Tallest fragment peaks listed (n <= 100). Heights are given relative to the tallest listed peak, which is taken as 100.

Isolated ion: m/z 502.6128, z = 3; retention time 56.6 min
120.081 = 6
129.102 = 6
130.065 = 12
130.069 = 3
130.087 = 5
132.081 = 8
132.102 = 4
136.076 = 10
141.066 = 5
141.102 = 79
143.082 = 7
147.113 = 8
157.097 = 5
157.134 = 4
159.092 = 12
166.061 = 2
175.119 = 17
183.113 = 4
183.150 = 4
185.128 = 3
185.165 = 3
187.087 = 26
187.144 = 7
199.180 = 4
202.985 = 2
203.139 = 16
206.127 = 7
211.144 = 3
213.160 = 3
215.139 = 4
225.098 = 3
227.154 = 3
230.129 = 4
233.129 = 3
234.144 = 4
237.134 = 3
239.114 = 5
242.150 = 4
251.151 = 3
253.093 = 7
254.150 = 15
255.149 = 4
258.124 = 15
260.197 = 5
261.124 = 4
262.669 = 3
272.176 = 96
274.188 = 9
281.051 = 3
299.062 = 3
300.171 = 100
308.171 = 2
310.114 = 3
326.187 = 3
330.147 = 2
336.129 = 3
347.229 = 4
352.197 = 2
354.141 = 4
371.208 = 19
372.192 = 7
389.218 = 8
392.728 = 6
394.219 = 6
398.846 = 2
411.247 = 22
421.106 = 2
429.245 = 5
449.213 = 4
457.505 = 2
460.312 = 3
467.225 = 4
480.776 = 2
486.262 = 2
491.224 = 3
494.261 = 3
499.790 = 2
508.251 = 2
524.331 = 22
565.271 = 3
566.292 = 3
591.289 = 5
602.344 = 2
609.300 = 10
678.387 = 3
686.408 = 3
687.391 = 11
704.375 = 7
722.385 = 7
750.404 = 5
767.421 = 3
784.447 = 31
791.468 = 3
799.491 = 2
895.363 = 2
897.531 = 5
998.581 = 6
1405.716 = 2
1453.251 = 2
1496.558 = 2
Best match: (carb)-VLDHTIPYLHVR
Confidence: secure
Close rivals: none
Molecular formula: C69H108N20O18
Calculated mass: 1504.8150 Da
Error: +1.0 ppm
Explained intensity: 25%
Source protein: Isovaleryl-CoA dehydrogenase, mitochondrial (IVD, P26440)
Residues: 301-312
Neutral mass: 1504.817 Da
Order not shown by the fragments: L2-H4
Peak identities: 136.076 (Imm-Y); 143.082 (b1); 175.119 (y1); 206.127 (y3(2+)); 262.669 (y4(2+)); 274.188 (y2); 336.129 (DHT-H2O internal); 352.197 (HTI internal); 354.141 (DHT internal); 392.728 (y6(2+)); 394.219 (y3-NH3); 411.247 (y3); 467.225 (LDHT internal); 499.790 (y8(2+)); 508.251 (b4); 524.331 (y4); 591.289 (b5-H2O); 609.300 (b5); 687.391 (y5); 704.375 (b6-H2O); 722.385 (b6); 767.421 (y6-NH3); 784.447 (y6); 897.531 (y7); 998.581 (y8)

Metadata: The sample comes from Homo sapiens. Conditions of this sample: clinical group: histologically normal; time: adult; material: monocytes; extract: basic reversed-phase peptide fractionation; method: basic reversed-phase fractionation, LTQ Orbitrap Elite; fraction: 02. Fragmentation used: HCD.